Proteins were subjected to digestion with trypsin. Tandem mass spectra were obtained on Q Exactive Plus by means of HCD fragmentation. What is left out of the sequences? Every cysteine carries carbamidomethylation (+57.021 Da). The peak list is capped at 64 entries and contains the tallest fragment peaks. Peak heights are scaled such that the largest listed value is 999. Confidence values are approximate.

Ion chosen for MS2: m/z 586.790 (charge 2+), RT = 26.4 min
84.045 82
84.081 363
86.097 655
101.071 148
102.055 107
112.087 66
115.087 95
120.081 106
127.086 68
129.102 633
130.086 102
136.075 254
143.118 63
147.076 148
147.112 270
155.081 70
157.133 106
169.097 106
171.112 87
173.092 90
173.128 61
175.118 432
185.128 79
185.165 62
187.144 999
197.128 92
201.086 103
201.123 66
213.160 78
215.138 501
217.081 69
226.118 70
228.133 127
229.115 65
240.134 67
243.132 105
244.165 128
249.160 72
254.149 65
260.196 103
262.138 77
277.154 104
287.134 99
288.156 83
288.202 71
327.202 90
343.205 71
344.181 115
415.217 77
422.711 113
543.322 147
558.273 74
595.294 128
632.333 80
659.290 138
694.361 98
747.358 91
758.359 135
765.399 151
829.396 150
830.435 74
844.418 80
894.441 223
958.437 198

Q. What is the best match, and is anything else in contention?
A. TLEAVEM(ox)AHR [very high, 99%]

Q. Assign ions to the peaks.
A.
- 84.05: immonium E-H2O
- 86.10: immonium L/I
- 102.06: immonium E
- 112.09: immonium R-NH3
- 175.12: y1
- 187.14: a2
- 197.13: b2-H2O
- 215.14: b2
- 344.18: b3
- 415.22: b4
- 595.29: y5-CH4SO
- 659.29: y5
- 694.36: y6-CH4SO
- 758.36: y6
- 765.40: y7-CH4SO
- 829.40: y7
- 894.44: y8-CH4SO
- 958.44: y8

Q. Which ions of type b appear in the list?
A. b2, b3 and b4.

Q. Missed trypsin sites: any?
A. No, none.